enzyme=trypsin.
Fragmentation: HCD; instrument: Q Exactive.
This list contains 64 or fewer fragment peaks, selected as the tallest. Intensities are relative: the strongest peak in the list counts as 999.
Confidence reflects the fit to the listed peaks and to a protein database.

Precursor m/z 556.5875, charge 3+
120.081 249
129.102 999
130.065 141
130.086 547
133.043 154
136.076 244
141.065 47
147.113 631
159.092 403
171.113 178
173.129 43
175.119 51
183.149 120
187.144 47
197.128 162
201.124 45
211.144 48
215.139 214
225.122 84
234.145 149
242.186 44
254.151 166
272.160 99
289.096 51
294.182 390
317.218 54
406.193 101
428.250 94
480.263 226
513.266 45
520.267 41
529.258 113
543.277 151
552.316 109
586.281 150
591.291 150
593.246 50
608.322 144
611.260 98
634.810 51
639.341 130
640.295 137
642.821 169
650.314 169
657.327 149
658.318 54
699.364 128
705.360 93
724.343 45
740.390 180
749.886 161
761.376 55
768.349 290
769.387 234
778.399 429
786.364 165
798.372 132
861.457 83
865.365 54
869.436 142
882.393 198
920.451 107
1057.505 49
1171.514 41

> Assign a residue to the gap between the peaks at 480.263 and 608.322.
The distance between the peaks is 128.059, which fits the residue mass of glutamine (Q), 128.059.

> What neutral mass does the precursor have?
Result 1666.741 Da; calc: (m/z − 1.00728) × 3.

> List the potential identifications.
- KLGEDNENC(cam)QWFK - firm

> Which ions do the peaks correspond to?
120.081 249 immonium F
129.102 999 y1-H2O
130.065 141 n/a
130.086 547 y1-NH3
133.043 154 immonium C(cam)
136.076 244 n/a
141.065 47 n/a
147.113 631 y1
159.092 403 immonium W
171.113 178 n/a
173.129 43 n/a
175.119 51 n/a
183.149 120 n/a
187.144 47 n/a
197.128 162 n/a
201.124 45 n/a
211.144 48 n/a
215.139 214 n/a
225.122 84 n/a
234.145 149 n/a
242.186 44 b2
254.151 166 n/a
272.160 99 n/a
289.096 51 n/a
294.182 390 y2
317.218 54 n/a
406.193 101 n/a
428.250 94 b4
480.263 226 y3
513.266 45 n/a
520.267 41 n/a
529.258 113 n/a
543.277 151 b5
552.316 109 n/a
586.281 150 n/a
591.291 150 y4-NH3
593.246 50 n/a
608.322 144 y4
611.260 98 n/a
634.810 51 n/a
639.341 130 n/a
640.295 137 b6-NH3
642.821 169 n/a
650.314 169 n/a
657.327 149 b6
658.318 54 n/a
699.364 128 n/a
705.360 93 n/a
724.343 45 n/a
740.390 180 n/a
749.886 161 n/a
761.376 55 n/a
768.349 290 y5
769.387 234 n/a
778.399 429 n/a
786.364 165 b7
798.372 132 n/a
861.457 83 n/a
865.365 54 y6-NH3
869.436 142 n/a
882.393 198 y6
920.451 107 n/a
1057.505 49 n/a
1171.514 41 n/a

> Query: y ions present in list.
y1, y2, y3, y4, y5 and y6.

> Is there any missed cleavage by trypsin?
1, after K1.